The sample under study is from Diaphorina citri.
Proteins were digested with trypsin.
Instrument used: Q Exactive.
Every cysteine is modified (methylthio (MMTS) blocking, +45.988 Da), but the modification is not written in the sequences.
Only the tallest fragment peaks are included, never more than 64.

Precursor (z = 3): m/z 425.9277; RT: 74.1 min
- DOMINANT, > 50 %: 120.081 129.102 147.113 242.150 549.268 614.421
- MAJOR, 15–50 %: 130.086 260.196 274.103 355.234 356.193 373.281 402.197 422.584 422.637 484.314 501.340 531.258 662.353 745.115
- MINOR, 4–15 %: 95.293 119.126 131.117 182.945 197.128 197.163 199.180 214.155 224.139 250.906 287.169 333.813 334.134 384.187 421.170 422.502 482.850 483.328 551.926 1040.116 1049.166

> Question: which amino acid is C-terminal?
Lysine, symbol K.

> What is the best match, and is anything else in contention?
KSADFLLQLLK, near certain

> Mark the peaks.
120.08: immonium F; 242.15: int LQ; 549.27: b5; 147.11: y1; 129.10: y1-H2O; 614.42: y5; 355.23: int LLQ; 130.09: y1-NH3; 402.20: b4; 260.20: y2; 373.28: y3; 484.31: y4-NH3; 501.34: y4; 662.35: b6; 274.10: int SAD; 531.26: b5-H2O; 483.33: y4-H2O; 384.19: b4-H2O; 287.17: b3; 214.16: int LQ-CO; 421.17: int SADF

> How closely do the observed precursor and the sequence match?
The error is +1.1 ppm, given a calculated m/z of 425.9272.

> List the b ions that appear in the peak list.
b3, b4, b5 and b6.

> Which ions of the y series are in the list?
y1, y2, y3, y4 and y5.

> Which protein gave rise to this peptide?
Large ribosomal subunit protein uL22 (RpL17, Q0PXV9), residues 86 to 96.